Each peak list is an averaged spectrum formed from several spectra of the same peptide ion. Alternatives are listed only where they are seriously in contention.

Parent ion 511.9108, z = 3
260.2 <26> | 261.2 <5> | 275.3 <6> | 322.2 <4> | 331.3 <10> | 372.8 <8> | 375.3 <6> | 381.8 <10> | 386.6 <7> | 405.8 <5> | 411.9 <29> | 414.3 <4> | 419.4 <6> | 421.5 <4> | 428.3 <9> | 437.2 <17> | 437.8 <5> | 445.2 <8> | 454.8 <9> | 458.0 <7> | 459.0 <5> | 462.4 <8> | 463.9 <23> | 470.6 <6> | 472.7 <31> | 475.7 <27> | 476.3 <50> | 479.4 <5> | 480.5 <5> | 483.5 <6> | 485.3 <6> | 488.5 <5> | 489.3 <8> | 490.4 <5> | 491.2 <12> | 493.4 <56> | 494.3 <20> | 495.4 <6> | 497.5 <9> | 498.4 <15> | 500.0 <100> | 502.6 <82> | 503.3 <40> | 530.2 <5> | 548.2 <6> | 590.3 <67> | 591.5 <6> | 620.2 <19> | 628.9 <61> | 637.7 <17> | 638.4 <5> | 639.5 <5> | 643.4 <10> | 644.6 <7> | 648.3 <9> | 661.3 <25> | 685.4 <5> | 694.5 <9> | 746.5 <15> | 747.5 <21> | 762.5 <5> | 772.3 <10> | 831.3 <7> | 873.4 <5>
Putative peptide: LNHYDETASQDLK - very strong
Modifications: none; Theoretical neutral mass: 1532.7107 Da; Intensity explained: 37%; Bonds covered: 7 of 12; Protein's organism: Schizosaccharomyces pombe; Order not fixed by the main ion series: L1-E6
Peaks accounted for:
mz,ion
260.2,y2 +LK
375.3,y3 +D
503.3,y4 +Q
590.3,y5 +S
661.3,y6 +A
331.3,y6^2
762.5,y7 +T
381.8,y7^2
772.3,b6
873.4,b7 +T
472.7,b8^2 +A
637.7,b11^2 +SQD
694.5,b12^2 +L
485.3,y4-H2O
428.3,b7-H2O^2
463.9,b8-H2O^2
628.9,b11-H2O^2
437.2,b7^2 or y8-H2O^2
643.4,b5 or y6-H2O

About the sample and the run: Organism: Schizosaccharomyces pombe. Fragmentation used: CID. Fragments were measured at unit resolution, so match them within 0.5 m/z.